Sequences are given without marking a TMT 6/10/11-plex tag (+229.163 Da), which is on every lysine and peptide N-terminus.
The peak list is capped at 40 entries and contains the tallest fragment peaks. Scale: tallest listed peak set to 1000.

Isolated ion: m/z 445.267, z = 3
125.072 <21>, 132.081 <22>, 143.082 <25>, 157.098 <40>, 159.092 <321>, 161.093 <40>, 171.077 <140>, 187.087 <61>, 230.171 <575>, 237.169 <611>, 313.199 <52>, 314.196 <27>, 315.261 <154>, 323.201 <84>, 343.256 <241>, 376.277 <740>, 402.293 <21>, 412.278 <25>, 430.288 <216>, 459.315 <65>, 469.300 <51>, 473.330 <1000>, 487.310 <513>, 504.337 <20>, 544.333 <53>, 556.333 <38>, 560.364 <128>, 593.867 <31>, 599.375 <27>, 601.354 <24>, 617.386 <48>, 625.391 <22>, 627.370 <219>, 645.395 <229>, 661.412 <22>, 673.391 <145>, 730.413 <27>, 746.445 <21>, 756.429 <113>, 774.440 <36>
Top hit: ISGWTSPK
ID confidence: 0.99
Lower-ranked matches: -
Cleavages seen: 7 of 7
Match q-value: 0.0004
Observed mass: 1332.779 Da
Order not fixed by the main ion series: none
Assigned peaks:
mz,ion
159.092,W immonium
230.171,tag ion
237.169,y2++
315.261,a1
343.256,b1
376.277,y1
402.293,a2
412.278,b2-H2O
430.288,b2
459.315,a3
469.300,b3-H2O
473.330,y2
487.310,b3
560.364,y3
645.395,a4
661.412,y4
673.391,b4
746.445,a5
756.429,b5-H2O
774.440,b5

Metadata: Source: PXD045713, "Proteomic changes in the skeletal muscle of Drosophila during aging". The sample under study is from Drosophila melanogaster. Sample conditions: run type: fraction series; strain: w1118; material: thorax (skeletal muscle), male; mixed conditions: age 1 week and 8 weeks; fraction: 11. The digesting enzyme was trypsin. The measurements used Orbitrap Fusion as the mass spectrometer and HCD for fragmentation.